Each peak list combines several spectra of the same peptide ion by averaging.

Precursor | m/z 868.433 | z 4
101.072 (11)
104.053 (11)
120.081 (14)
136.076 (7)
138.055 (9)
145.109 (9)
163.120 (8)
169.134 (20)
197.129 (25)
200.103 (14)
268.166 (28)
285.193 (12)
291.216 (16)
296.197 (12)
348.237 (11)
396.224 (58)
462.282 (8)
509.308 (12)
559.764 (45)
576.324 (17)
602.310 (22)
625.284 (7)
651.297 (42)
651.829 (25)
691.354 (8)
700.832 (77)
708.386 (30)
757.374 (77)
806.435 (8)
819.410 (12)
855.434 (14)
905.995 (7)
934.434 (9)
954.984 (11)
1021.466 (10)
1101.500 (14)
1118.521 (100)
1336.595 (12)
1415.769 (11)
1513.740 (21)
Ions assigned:
  291.216 y(1) +K[+144.1021]
  348.237 y(2) +G
  462.282 y(3) +N
  576.324 y(4) +N
  691.354 y(5) +D
  819.410 y(6) +Q
  934.434 y(7) +D
  1021.466 y(8) +S
  1118.521 y(9) +P
  559.764 y(9)^2
  625.284 y(10)^2 +M
  1336.595 y(11) +S
  651.297 b(9)^2
  700.832 b(10)^2 +V
  1513.740 b(11) +I
  757.374 b(11)^2
  855.434 b(13)^2 +PV
  954.984 b(15)^2 +AQ
  1101.500 y(9)-NH3
  602.310 b(9)-H3PO4^2
  1415.769 b(11)-H3PO4
  708.386 b(11)-H3PO4^2
  905.995 b(15)-H3PO4^2
  169.134 PV-CO internal
  197.129 PV internal
  200.103 AQ internal
  268.166 PVA internal
  396.224 PVAQ internal
  509.308 PVAQL internal
  101.072 imm(Q)
  104.053 imm(M)
  145.109 intact tag
Proposed peptide: [+144.1021]-SGESK[+144.1021]ES[+79.9663]LDVIPVAQLLSMPSDQDNNGK[+144.1021]
Confidence: 40%
Not ruled out: [+144.1021]-S[+79.9663]GESK[+144.1021]ESLDVIPVAQLLSMPSDQDNNGK[+144.1021] [35%]; [+144.1021]-SGES[+79.9663]K[+144.1021]ESLDVIPVAQLLSMPSDQDNNGK[+144.1021] [25%]

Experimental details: The sample was taken from Mus musculus. The spectra were recorded with HCD fragmentation.